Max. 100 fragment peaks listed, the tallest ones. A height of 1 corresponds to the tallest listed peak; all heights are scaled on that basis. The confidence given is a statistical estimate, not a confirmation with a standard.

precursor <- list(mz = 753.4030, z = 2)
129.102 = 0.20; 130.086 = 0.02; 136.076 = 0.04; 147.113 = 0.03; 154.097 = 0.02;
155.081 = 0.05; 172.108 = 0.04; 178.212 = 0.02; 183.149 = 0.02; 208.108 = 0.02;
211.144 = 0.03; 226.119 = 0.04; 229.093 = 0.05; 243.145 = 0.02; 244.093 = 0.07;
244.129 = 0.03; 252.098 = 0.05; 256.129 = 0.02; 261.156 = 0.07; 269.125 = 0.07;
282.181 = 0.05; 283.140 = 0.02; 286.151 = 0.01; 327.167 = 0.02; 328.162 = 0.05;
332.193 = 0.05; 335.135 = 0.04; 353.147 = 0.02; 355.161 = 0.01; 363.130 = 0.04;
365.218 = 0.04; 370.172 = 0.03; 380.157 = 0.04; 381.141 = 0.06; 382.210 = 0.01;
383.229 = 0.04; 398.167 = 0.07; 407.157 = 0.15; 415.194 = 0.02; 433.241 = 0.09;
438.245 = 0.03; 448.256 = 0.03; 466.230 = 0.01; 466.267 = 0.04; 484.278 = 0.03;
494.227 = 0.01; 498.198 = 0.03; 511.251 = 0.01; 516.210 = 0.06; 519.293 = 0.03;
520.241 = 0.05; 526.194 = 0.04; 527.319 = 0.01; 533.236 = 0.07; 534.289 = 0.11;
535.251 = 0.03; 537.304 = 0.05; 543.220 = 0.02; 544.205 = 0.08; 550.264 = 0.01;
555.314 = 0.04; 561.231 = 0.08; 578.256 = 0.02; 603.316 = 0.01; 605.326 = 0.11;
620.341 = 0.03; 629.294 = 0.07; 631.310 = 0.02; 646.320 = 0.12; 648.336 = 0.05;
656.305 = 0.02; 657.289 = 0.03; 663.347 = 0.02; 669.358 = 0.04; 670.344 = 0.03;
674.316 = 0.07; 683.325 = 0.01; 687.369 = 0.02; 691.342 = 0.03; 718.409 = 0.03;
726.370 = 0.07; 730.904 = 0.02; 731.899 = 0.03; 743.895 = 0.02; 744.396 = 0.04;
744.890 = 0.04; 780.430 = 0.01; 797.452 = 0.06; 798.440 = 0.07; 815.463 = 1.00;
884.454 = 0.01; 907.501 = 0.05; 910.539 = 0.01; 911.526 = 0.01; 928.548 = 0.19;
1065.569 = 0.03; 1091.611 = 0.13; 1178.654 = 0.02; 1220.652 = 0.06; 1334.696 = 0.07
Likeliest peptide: (ac)-KN(deam)EYIPLATTANK
Confidence in the match: probable, 90%
Competing matches: none
Formula: C67H108N16O23 | Share of listed intensity explained: 50% | Bonds covered: 11 of 12 | Neutral mass: 1504.791 Da | Order taken from the database: K1-N2
Fragment ions:
* 129.10 = y1-H2O
* 130.09 = y1-NH3
* 136.08 = immonium Y
* 147.11 = y1
* 183.15 = int(IP-CO)
* 211.14 = int(IP)
* 243.15 = y2-H2O
* 244.13 = y2-NH3
* 261.16 = y2
* 282.18 = int(PLA)
* 332.19 = y3
* 383.23 = int(PLAT)
* 433.24 = y4
* 484.28 = int(PLATT)
* 534.29 = y5
* 537.30 = y10-H2O 2+
* 555.31 = int(PLATTA)
* 605.33 = y6
* 718.41 = y7
* 744.40 = precursor-H2O 2+
* 744.89 = precursor-NH3 2+
* 797.45 = y8-H2O
* 798.44 = y8-NH3
* 815.46 = y8
* 910.54 = y9-H2O
* 911.53 = y9-NH3
* 928.55 = y9
* 1091.61 = y10
* 1220.65 = y11

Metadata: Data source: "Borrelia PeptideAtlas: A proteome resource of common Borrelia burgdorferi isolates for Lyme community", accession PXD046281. The sample analysed here came from Borreliella burgdorferi. The sample: run type: fraction series; strain: B31-5A4; extract: total proteome, high pH reversed-phase fractionation; fraction: fraction 3.